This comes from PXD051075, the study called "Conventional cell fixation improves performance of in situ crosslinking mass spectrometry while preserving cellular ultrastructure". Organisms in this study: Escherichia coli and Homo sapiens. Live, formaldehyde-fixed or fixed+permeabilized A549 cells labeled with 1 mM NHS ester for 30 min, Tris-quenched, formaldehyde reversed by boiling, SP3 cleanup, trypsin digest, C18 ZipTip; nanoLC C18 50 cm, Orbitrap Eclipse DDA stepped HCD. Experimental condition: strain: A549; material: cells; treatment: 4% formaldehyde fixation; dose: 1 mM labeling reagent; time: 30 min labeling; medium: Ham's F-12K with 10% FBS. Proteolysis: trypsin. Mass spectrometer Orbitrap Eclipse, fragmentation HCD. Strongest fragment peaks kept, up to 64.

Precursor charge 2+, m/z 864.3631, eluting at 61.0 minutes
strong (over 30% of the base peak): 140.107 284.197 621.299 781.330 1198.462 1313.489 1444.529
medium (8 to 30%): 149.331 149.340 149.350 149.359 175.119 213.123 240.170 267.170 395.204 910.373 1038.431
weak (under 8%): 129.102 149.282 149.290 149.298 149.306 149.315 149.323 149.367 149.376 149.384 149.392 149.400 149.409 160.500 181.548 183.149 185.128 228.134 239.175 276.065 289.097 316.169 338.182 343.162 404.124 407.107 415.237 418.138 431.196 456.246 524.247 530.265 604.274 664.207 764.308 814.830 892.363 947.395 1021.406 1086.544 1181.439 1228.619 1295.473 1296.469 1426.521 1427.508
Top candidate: VK(prop)MDC(cam)QEC(cam)PEGYR, 0.90
Modified residues: propionylation on K2, carbamidomethylation on C5 and carbamidomethylation on C8
Formula: C70H110N20O25S3
Mass error: +0.2 ppm
Explained intensity: 70%
Backbone bonds with an ion: 12 of 12
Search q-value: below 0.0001
Taxon: Homo sapiens
Measured neutral mass: 1726.712 Da
Order taken from the database: none
Annotated peaks:
y1: 175.119
b2-17: 267.170
int. DC(cam): 276.065
b2: 284.197
int. C(cam)Q: 289.097
int. K(prop)M: 316.169
y2: 338.182
y3: 395.204
int. DC(cam)Q: 404.124
int. MDC(cam): 407.107
b3: 415.237
int. C(cam)QE: 418.138
int. K(prop)MD: 431.196
y4: 524.247
b4: 530.265
y5-17: 604.274
y5: 621.299
y6-17: 764.308
y6: 781.330
y12(2+): 814.830
y7-18: 892.363
y7: 910.373
b7: 947.395
y8-17: 1021.406
y8: 1038.431
y9-17: 1181.439
y9: 1198.462
y10-18: 1295.473
y10-17: 1296.469
y10: 1313.489
y11-18: 1426.521
y11-17: 1427.508
y11: 1444.529